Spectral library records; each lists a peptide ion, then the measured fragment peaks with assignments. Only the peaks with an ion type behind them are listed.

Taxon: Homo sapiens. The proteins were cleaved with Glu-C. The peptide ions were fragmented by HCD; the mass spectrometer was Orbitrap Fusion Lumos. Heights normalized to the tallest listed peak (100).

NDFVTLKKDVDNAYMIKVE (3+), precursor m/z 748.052
120.081,55 [imm F];136.076,36 [imm Y];
148.061,43 [y1];202.082,23 [a2];
230.077,77 [b2];242.186,20 [internal-LK];
247.129,39 [y2];349.151,16 [a3];
375.224,48 [y3];377.146,100 [b3];
472.295,13 [internal-MIKV];476.214,20 [b4];
488.308,17 [y4];619.348,22 [y5];
782.413,24 [y6];877.924,15 [b15^2];
883.972,17 [y15^2];884.472,26 [y15^2 13C];
933.504,16 [y16^2];934.009,21 [y16^2 13C];
967.495,12 [y8]
Certainty: 0.99